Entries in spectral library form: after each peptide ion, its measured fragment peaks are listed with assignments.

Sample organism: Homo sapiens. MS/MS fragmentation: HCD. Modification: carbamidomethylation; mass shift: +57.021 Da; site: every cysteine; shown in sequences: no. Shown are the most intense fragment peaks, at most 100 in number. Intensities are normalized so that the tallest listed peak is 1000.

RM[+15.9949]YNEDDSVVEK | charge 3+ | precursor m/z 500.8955
110.072(413)
112.088(35) = R-NH3 immonium
116.072(35)
120.081(34)
122.082(43)
129.055(63)
129.065(66)
129.097(31)
129.103(452) = y1-H2O+
129.110(34)
130.050(85)
130.086(325) = y1-NH3+
136.076(445) = Y immonium
138.855(37)
143.081(49)
147.113(484) = y1+
159.113(45)
175.120(44)
185.056(49) = DS-H2O internal
185.097(51)
185.950(40)
197.128(49)
201.124(125) = VE-CO internal
201.520(40)
203.067(61) = DS internal
206.109(42)
208.125(45)
215.138(125)
220.109(66)
227.066(66) = ED-H2O internal
229.119(52) = VE internal
231.061(70) = DD internal
240.144(323) = b2-CH4SO+
244.095(50) = NE internal
245.077(91) = ED internal
248.161(46)
258.144(463) = y2-H2O+
258.626(51)
268.618(392)
276.156(550) = y2+
278.114(69) = YN internal
284.123(72) = DSV-H2O internal
284.997(64)
291.128(92) = b4++
301.141(81)
302.136(110) = DSV internal
304.144(497) = b2+
328.990(49)
347.137(85) = b5-NH3++
355.651(227) = b5++
355.704(64)
375.224(850) = y3+
381.645(64)
395.643(96)
399.151(63)
404.649(61) = b6-NH3++
437.219(61)
439.212(276) = a3+
459.765(128)
467.208(354) = b3+
474.294(521) = y4+
489.258(60)
503.280(261)
516.241(326)
517.253(293) = b4-CH4SO+
561.324(635) = y5+
581.251(872) = b4+
583.245(64)
661.418(74)
672.311(80)
676.352(1000) = y6+
710.289(296) = b5+
760.302(100)
791.375(789) = y7+
793.366(80)
808.293(84) = b6-NH3+
902.419(116) = y8-H2O+
920.426(98) = y8+
1010.355(99) = b8-NH3+
Assignment confidence: very strong

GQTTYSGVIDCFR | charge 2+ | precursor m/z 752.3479
110.072(55)
120.081(183) = F immonium
129.066(79)
129.102(105)
130.086(54)
136.076(474) = Y immonium
141.066(48)
147.113(73)
152.034(41)
158.092(35) = a2+
159.092(85)
169.061(191) = b2-NH3+
173.129(39)
175.107(43) = TT-CO internal
175.119(165) = y1+
185.092(133) = TT-H2O internal
186.087(537) = b2+
203.103(51) = TT internal
212.103(67) = QT-H2O internal
219.149(46)
221.092(41)
228.134(36)
230.114(37) = QT internal
235.107(134)
237.123(67) = TY-CO internal
239.114(237)
252.098(48)
256.130(45)
260.196(57)
263.102(153)
265.118(30) = TY internal
269.125(108) = b3-H2O+
270.108(54) = b3-NH3+
272.172(144)
287.135(147) = b3+
293.113(37)
302.151(66)
304.130(51)
311.172(30)
322.188(39) = y2+
325.150(60)
335.136(67)
348.156(74)
349.153(42)
352.159(80)
352.198(375)
353.147(41)
370.173(133) = b4-H2O+
373.223(46)
379.199(76)
401.218(52)
405.177(35)
426.168(86)
431.696(30)
453.206(35)
464.287(43)
470.334(70)
482.218(274) = y3+
488.228(42)
492.283(44)
498.199(40)
505.240(35)
515.225(42)
516.211(33)
533.235(35) = b5-H2O+
559.797(107)
569.770(58)
573.313(37)
597.244(211) = y4+
639.323(86)
653.338(73)
670.827(39)
680.319(67)
700.814(80)
702.355(91)
710.328(375) = y5+
723.374(44)
724.416(76)
734.829(36)
808.418(43)
809.393(128) = y6+
862.387(260)
866.419(520) = y7+
879.441(91)
880.424(40)
932.516(47)
935.444(33) = y8-H2O+
953.451(1000) = y8+
968.475(35)
973.364(38)
975.473(204)
1026.505(176)
1098.498(32) = y9-H2O+
1101.457(54)
1116.515(563) = y9+
1118.542(83)
1138.542(89)
1217.560(329) = y10+
1318.609(263) = y11+
1320.595(55)
Assignment confidence: very strong

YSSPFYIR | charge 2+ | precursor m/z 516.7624
119.050(27)
120.081(125) = F immonium
130.087(23)
136.067(52)
136.076(1000) = Y immonium
147.113(36)
157.098(50) = SP-CO internal
162.117(24)
170.647(26)
175.119(141) = y1+
178.087(72)
185.093(38) = SP internal
185.168(31)
217.134(45) = PF-CO internal
223.109(371) = a2+
233.092(321) = b2-H2O+
239.091(255)
241.988(40)
245.130(45) = PF internal
251.104(70) = b2+
251.172(36)
288.204(41) = y2+
294.952(71)
301.142(215)
313.235(32)
314.150(48)
320.125(84) = b3-H2O+
348.199(284) = y5++
357.250(155)
358.573(30)
382.709(205) = y6-H2O++
391.716(48) = y6++
406.516(58)
432.299(36)
451.268(235) = y3+
454.975(80)
455.960(61)
464.959(779)
465.956(194)
477.240(52)
493.837(55)
598.339(462) = y4+
643.388(49)
695.387(768) = y5+
782.422(660) = y6+
869.455(542) = y7+
Assignment confidence: very strong